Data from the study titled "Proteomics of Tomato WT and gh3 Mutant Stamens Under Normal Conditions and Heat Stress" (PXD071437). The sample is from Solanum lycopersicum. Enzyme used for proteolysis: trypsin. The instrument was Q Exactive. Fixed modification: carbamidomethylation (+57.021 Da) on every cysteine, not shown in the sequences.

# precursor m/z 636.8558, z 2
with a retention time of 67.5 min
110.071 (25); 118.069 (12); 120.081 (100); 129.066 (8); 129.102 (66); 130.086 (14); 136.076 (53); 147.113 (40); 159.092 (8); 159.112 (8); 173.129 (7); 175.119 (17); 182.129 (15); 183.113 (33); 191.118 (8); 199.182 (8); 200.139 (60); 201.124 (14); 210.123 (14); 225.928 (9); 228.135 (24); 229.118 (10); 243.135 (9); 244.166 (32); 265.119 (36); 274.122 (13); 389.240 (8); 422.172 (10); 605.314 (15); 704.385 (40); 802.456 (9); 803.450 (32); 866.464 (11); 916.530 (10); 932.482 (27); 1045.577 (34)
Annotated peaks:
m/z 147.113: y1
m/z 389.240: y3
m/z 605.314: y5
m/z 704.385: y6
m/z 803.450: y7
m/z 1045.577: y9
m/z 228.135: b2
m/z 129.102: y1-18
m/z 130.086: y1-17
m/z 210.123: b2-18
m/z 866.464: b8-18
m/z 200.139: a2
ID: QVIEVVTDLEK
Probability correct: 0.99
Chemical formula: C56H97N13O20; Precursor error: -0.2 ppm; Explained intensity: 43%; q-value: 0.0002; Source protein: Helicase C-terminal domain-containing protein (A0A3Q7FQ47); Stretches of unproven order: Q1-V2, I3-E4, T7-D8, L9-E10